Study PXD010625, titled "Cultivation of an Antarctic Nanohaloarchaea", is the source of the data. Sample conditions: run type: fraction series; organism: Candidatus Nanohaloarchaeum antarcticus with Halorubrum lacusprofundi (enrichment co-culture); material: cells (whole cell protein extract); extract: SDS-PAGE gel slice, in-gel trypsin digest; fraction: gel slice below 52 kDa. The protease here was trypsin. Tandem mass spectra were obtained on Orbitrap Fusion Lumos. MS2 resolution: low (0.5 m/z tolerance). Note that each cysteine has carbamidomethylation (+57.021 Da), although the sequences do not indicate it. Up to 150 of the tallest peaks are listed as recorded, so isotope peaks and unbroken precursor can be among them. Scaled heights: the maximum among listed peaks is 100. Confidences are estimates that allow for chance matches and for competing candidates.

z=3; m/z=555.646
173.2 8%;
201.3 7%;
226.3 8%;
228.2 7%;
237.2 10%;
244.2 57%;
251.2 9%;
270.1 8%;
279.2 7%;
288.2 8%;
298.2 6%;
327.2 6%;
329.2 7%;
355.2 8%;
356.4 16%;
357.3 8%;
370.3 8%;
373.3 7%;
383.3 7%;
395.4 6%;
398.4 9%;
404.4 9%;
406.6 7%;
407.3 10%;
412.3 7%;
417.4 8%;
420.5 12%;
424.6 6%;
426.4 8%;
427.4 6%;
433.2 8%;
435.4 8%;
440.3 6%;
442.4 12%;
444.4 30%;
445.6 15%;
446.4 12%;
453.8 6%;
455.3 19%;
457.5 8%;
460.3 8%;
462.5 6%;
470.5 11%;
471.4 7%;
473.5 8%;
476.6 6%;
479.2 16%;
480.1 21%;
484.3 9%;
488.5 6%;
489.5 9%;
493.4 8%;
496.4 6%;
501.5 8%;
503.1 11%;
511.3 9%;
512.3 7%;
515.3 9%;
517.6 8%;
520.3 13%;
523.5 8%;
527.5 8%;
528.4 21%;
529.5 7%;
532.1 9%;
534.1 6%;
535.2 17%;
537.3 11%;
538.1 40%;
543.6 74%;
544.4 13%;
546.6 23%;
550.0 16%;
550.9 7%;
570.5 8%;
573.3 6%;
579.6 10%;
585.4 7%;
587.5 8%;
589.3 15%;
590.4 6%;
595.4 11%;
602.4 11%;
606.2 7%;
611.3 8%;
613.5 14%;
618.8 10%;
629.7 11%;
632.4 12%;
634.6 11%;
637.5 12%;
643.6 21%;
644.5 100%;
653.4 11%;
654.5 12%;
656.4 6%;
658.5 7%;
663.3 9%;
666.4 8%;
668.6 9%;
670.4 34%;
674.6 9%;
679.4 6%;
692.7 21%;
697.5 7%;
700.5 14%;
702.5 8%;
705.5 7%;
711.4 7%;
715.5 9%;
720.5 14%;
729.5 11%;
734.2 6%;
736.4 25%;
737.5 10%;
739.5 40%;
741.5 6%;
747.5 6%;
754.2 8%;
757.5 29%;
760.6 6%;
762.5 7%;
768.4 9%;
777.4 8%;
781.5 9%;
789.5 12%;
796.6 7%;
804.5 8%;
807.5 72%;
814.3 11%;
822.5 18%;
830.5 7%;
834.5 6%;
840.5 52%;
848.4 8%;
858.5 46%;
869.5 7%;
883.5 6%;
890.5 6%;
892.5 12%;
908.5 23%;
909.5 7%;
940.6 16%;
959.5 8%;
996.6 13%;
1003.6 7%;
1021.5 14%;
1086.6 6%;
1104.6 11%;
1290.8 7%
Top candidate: KVQVTGGSTYTVSIPK, firm
PTMs: none | Molecular formula: C74H125N19O24 | Intensity explained: 34% | Bond coverage: 10 of 15 | Residues the ladder does not order: K1-V2, Q3-V4, T5-G6, T11-V12, P15-K16
Interpreted peaks: 228.2 [b2], 244.2 [y2], 357.3 [y3], 404.4 [y7^2+], 444.4 [y4], 455.3 [b4], 511.3 [b10^2+], 528.4 [a5], 595.4 [b6-18], 611.3 [b12^2+], 613.5 [b6], 644.5 [y6], 653.4 [b7-17], 670.4 [b7], 739.5 [b8-18], 757.5 [b8], 789.5 [y7-18], 807.5 [y7], 840.5 [b9-18], 858.5 [b9], 908.5 [y8], 909.5 [y8 M+1], 1003.6 [b10-18], 1021.5 [b10], 1104.6 [b11-18], 1290.8 [b13-18]